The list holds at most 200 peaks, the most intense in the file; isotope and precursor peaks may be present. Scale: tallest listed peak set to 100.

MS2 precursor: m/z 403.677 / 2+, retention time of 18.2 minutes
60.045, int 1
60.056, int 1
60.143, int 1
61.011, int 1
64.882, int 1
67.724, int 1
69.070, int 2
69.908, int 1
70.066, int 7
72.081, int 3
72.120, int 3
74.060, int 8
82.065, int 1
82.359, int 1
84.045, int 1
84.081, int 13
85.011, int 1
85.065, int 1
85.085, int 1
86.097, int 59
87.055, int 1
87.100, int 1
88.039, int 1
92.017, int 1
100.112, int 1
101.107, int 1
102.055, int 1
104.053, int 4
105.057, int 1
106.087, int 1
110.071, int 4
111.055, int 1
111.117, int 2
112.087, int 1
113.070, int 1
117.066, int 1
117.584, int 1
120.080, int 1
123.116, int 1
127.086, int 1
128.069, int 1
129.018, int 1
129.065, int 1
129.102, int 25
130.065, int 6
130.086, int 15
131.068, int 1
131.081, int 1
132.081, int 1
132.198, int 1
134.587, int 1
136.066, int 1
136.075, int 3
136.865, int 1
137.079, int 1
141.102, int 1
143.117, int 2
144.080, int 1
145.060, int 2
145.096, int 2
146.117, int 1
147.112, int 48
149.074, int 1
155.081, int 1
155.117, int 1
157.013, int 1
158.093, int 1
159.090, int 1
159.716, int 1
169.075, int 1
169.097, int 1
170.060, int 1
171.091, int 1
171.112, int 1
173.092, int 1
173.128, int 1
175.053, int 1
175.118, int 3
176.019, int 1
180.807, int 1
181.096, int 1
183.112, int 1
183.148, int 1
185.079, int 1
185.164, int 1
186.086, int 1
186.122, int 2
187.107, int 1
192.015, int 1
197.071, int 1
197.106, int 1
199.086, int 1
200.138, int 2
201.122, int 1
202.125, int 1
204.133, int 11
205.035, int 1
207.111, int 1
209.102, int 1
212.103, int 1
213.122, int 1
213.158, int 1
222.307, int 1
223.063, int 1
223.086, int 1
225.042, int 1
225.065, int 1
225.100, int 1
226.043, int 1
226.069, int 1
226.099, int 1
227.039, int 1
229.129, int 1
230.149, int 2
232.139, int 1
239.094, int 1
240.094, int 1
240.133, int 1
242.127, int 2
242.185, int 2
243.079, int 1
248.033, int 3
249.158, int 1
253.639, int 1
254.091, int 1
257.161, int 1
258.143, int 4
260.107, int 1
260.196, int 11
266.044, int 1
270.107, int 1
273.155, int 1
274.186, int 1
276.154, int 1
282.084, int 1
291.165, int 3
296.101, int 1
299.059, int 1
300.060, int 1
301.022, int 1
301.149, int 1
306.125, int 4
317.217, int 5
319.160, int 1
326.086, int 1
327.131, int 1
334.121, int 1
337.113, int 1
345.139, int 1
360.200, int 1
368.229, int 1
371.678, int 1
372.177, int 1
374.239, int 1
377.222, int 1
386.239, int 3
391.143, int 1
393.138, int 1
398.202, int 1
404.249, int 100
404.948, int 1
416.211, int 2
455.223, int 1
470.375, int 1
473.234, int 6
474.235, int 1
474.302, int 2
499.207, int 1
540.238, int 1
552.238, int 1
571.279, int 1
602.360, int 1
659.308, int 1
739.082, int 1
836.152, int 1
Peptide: M[Oxidation]WGPDGK
How sure: 99%
Formula: C35H51N9O11S
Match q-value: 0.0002
From protein: Isocitrate dehydrogenase [NADP] (idh, A0A0K2G8E9)
Residues: 364-370
Species: Nitrospira moscoviensis
Residues the ladder does not order: none
Peak labels:
70.066  immonium P
84.081  immonium K-NH3
85.085  immonium K-NH3 13C
88.039  immonium D
101.107  immonium K
104.053  immonium M
105.057  immonium M 13C
129.102  y1-H2O
130.086  y1-NH3
147.112  y1
159.090  immonium W
186.122  y2-H2O
187.107  y2-NH3
204.133  y2
270.107  internal-GPD
301.149  y3-H2O
306.125  a2
319.160  y3
327.131  internal-GPDG
334.121  b2
371.678  parent-CH4SO++
372.177  parent-CH4SO++ 13C
391.143  b3
398.202  y4-H2O
416.211  y4
455.223  y5-H2O
473.234  y5
474.235  y5 13C
659.308  y6

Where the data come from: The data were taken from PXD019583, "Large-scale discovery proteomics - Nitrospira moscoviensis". Sample species: Nitrospira moscoviensis. Sample details: run type: fraction series; strain: M-1; genome: NZ_CP011801.1; material: cells; medium: NOB mineral salts medium with nitrite; setting: membrane bioreactor, steady state; extract: soluble protein fraction, high pH reversed-phase fractionated; fraction: high pH fraction 3. The sample was digested using trypsin. For these measurements the instrument was Q Exactive.